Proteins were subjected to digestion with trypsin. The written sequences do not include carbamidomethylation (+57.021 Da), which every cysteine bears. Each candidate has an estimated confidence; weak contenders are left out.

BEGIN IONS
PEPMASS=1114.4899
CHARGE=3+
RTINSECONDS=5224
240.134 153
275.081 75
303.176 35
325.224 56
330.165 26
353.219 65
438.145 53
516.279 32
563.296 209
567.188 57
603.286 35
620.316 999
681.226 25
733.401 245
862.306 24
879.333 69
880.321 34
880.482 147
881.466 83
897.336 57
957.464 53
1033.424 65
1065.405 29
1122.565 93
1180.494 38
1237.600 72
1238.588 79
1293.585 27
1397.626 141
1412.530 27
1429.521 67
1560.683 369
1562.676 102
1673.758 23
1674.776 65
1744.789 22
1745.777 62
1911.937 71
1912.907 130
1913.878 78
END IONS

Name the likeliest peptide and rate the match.
NCYESGSVWSCVPAAIYCN(deam)NQFIGPYQR (prob. 0.95)

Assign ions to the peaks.
303.176 y2 | 563.296 y4 | 620.316 y5 | 733.401 y6 | 1122.565 y9 | 1237.600 y10 | 1397.626 y11 | 1560.683 y12 | 1673.758 y13 | 1912.907 y16 | 275.081 b2 | 438.145 b3 | 567.188 b4 | 897.336 b8 | 603.286 y5-NH3 | 879.333 b8-H2O | 880.321 b8-NH3 | 1065.405 b9-H2O | 1412.530 b12-NH3 | 240.134 internal PAA | 353.219 internal PAAI | 516.279 internal PAAIY

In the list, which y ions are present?
y2, y4, y5, y6, y9, y10, y11, y12, y13 and y16.

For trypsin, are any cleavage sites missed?
None were missed.